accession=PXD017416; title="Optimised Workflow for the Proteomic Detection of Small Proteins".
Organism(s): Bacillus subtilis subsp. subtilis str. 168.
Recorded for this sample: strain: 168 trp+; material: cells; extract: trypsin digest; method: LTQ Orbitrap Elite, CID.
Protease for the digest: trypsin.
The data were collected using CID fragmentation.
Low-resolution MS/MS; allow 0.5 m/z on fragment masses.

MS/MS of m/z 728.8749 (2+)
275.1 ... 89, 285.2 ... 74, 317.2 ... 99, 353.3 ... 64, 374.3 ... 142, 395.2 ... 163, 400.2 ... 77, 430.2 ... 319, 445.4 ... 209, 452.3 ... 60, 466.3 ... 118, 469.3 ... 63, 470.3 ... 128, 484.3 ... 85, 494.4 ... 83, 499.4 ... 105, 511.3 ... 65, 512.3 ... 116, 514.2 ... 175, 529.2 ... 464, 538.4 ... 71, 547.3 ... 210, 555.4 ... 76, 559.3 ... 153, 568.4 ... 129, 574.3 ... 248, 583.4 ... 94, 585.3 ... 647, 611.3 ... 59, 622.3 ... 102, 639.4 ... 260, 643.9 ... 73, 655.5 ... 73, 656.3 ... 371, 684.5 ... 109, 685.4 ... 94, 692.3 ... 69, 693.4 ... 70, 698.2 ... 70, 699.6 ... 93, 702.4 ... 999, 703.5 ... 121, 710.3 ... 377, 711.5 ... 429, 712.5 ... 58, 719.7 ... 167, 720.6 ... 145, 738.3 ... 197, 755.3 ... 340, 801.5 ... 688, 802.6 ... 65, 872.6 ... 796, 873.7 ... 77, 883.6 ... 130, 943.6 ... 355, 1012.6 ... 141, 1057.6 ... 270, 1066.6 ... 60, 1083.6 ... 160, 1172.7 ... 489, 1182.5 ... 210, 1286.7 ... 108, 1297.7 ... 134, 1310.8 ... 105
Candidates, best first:
1. (cam)-LNDNAAVQEAVQK	80%
2. something unlisted	20%
Peak identities:
y6	702.4
y8	872.6
y7	801.5
b5	585.3
y11	1172.7
y10^2+	529.2
b6	656.3
y9	943.6
b7	755.3
y10	1057.6
b6-NH3	639.4
y5	574.3
b11	1182.5
y4	445.4
b7-NH3	738.3
b4	514.2
precursor-H2O^2+	719.7
b10	1083.6
y3	374.3
b9	1012.6
b8	883.6
b5-NH3	568.4
y6 M+1	703.5
y6-H2O	684.5
y12	1286.7
b12	1310.8
y2	275.1
b3	400.2
y8 M+1	873.7
b2	285.2
y12^2+	643.9
y7 M+1	802.6
b10-NH3	1066.6